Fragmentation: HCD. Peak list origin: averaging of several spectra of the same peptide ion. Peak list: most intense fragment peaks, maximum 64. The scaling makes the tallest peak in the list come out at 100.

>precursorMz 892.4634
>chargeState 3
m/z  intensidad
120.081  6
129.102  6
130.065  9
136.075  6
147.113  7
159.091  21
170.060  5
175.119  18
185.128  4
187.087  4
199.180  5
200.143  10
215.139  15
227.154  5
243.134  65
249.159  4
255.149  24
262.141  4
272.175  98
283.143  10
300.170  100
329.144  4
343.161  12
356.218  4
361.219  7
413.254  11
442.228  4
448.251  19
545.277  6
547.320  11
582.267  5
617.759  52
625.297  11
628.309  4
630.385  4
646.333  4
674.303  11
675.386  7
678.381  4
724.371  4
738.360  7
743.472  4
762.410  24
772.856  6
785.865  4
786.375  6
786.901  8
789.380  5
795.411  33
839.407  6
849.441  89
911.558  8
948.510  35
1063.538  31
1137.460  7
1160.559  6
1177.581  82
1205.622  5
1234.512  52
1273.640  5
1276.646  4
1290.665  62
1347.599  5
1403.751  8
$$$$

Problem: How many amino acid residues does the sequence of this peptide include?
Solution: 24 residues in total.

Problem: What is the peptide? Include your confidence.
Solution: AVGQLGLMC[+57.0215]RWLINDVSSQVSSVR [0.99]

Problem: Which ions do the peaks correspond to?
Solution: {"159.091": "imm. W", "175.119": "y1", "272.175": "int WL-CO", "300.170": "int WL", "329.144": "int NDV", "343.161": "int IND", "361.219": "y3", "413.254": "int WLI", "442.228": "int INDV", "448.251": "y4", "547.320": "y5", "628.309": "b11-NH3++", "762.410": "y7", "786.901": "y14-NH3++", "795.411": "y14++", "849.441": "y8", "948.510": "y9", "1063.538": "y10", "1177.581": "y11", "1273.640": "y12-NH3", "1290.665": "y12", "1403.751": "y13"}

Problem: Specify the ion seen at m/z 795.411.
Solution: Identity of m/z 795.411: y14++ - the last 14 residues (WLINDVSSQVSSVR), charge 2+.